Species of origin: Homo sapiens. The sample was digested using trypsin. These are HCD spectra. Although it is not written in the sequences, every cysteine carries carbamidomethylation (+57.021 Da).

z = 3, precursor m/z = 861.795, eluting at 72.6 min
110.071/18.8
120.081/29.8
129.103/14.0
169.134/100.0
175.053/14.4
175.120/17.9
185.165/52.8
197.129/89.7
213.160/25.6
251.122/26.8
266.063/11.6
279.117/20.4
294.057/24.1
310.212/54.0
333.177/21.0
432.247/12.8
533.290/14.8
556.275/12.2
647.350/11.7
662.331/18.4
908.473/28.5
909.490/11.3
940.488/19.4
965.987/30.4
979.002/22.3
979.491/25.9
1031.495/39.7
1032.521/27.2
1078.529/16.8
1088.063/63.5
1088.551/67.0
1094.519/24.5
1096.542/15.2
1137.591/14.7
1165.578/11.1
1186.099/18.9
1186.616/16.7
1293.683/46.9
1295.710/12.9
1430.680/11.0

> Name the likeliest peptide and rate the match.
VLPVLMDGIQSHPQKPFYTVGEK (99%)

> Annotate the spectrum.
  333.18 y3+
  432.25 y4+
  533.29 y5+
  940.49 y8+
  1293.68 y11+
  647.35 y11++
  908.47 y16++
  965.99 y17++
  1031.50 y18++
  1088.06 y19++
  1137.59 y20++
  1186.10 y21++
  213.16 b2+
  310.21 b3+
  129.10 y1-H2O+
  185.17 a2+
  169.13 internal-PV-CO
  197.13 internal-PV
  110.07 H immonium
  120.08 F immonium

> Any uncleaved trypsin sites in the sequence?
No missed cleavages.

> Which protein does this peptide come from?
Complement component C7 (C7, P10643), residues 632 to 654.

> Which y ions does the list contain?
y3, y4, y5, y8, y11, y16, y17, y18, y19, y20 and y21.